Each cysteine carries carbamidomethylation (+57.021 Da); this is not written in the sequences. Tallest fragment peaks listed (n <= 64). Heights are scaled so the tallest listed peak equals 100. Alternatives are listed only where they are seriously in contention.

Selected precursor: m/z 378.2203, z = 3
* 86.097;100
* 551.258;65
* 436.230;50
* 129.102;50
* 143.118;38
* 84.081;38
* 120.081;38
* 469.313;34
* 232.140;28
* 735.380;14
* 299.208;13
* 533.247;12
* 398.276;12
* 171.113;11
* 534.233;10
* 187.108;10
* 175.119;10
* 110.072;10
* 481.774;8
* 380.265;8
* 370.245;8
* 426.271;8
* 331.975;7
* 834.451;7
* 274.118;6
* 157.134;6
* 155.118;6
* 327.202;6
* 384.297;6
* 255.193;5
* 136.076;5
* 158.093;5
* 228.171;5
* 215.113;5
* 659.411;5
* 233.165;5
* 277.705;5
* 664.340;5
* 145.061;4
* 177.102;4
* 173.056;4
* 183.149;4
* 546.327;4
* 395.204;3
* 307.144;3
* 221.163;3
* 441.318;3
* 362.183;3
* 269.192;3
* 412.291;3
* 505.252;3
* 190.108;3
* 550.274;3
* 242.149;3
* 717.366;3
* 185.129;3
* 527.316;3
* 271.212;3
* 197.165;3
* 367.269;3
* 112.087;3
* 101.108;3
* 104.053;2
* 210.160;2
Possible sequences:
#1 AVKVAIN(deam)GFGR (99%)
Elemental formula: C51H85N15O14
Explained intensity: 73%
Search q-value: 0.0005
Order not shown by the fragments: A1-V2
Marked peaks: 86.097 imm(L/I) | 551.258 y5 | 436.230 y4 | 143.118 a2 | 84.081 imm(K-NH3) | 120.081 imm(F) | 469.313 b5 | 232.140 y2 | 735.380 y7 | 299.208 b3 | 398.276 b4 | 171.113 b2 | 534.233 y5-NH3 | 175.119 y1 | 481.774 y9++ | 380.265 b4-H2O | 834.451 y8 | 157.134 internal AI-CO | 158.093 y1-NH3 | 228.171 internal VK | 215.113 y2-NH3 | 664.340 y6 | 145.061 internal N(deam)G-CO | 173.056 internal N(deam)G | 441.318 a5 | 362.183 y3-NH3 | 412.291 internal KVAI | 190.108 y3++ | 185.129 internal AI | 271.212 a3 | 112.087 imm(R-NH3) | 101.108 imm(K)

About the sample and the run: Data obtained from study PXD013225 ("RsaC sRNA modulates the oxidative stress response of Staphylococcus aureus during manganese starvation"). The biological material was derived from Staphylococcus aureus. The sample: material: cytoplasmic proteins; method: label-free nanoLC-MS/MS. Protein digestion was performed with trypsin.